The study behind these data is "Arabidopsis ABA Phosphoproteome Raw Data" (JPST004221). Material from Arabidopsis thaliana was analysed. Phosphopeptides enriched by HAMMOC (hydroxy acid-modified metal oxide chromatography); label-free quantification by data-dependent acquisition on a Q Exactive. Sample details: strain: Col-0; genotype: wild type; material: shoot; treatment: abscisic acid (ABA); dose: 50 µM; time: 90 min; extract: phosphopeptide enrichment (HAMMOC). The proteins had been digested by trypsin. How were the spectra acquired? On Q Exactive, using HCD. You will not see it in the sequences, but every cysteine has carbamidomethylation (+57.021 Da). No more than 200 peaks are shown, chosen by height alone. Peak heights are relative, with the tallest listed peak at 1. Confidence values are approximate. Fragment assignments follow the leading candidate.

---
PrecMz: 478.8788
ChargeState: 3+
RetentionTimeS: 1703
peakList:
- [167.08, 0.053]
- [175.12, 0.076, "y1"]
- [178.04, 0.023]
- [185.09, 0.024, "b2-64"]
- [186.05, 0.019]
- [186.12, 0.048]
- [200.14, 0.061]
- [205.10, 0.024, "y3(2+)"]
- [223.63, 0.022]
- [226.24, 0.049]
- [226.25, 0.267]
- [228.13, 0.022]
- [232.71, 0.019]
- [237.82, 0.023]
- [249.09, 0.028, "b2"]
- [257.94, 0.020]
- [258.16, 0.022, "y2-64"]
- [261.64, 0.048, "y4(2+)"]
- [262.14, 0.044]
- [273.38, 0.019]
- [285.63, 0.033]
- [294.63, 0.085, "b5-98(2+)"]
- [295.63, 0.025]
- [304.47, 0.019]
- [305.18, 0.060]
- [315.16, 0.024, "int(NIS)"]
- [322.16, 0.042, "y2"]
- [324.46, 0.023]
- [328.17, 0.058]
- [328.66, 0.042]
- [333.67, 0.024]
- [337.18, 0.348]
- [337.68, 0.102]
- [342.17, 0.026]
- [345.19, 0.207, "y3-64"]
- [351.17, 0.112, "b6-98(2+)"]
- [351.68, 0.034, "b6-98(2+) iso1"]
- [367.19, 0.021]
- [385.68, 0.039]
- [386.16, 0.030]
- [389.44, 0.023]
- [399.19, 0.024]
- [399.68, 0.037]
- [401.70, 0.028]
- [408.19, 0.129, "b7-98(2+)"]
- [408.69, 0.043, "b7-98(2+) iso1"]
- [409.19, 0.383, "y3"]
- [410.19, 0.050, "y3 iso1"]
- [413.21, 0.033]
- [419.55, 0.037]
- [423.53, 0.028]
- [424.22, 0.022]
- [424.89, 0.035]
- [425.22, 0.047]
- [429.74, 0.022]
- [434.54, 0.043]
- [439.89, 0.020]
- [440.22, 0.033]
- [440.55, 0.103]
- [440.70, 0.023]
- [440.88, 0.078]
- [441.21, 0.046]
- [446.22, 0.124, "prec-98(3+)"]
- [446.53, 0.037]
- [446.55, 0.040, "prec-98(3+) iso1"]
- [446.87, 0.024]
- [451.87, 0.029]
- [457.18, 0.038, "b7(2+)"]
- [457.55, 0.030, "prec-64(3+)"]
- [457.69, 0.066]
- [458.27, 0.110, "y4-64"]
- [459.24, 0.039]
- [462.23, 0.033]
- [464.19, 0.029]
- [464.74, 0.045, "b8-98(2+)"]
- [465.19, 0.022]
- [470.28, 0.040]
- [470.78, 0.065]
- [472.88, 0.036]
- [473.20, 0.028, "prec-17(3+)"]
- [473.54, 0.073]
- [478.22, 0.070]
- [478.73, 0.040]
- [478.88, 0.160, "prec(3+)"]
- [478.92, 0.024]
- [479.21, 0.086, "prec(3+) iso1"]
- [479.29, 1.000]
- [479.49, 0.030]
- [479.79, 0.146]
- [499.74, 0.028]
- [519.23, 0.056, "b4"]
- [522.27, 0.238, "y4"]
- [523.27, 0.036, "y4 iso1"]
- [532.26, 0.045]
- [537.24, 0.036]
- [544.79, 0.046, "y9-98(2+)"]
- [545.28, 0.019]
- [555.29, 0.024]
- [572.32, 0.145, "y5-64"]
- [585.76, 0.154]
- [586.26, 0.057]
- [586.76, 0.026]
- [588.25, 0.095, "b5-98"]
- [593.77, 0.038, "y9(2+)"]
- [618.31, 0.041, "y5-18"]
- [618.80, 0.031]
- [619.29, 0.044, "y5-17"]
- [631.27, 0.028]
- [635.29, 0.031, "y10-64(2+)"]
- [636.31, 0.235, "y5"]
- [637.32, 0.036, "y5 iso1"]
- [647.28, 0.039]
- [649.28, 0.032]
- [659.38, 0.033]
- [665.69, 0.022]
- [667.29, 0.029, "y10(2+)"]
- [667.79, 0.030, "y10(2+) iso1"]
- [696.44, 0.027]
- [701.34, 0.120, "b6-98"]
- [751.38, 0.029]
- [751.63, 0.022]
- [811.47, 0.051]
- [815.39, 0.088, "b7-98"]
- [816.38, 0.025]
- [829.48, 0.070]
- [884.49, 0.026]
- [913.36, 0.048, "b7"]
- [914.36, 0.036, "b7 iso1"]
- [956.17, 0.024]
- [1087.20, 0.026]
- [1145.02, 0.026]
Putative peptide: TM[Oxidation]RNS[Phospho]LNISM[Oxidation]R (firm, 99%)
PTMs: oxidation on M2, phosphorylation on S5 and oxidation on M10 | Molecular formula: C52H96N19O22PS2 | Calculated monoisotopic mass: 1433.6156 Da | Backbone bonds with an ion: 8 of 10 | Residues the ladder does not order: R3-N4, S5-L6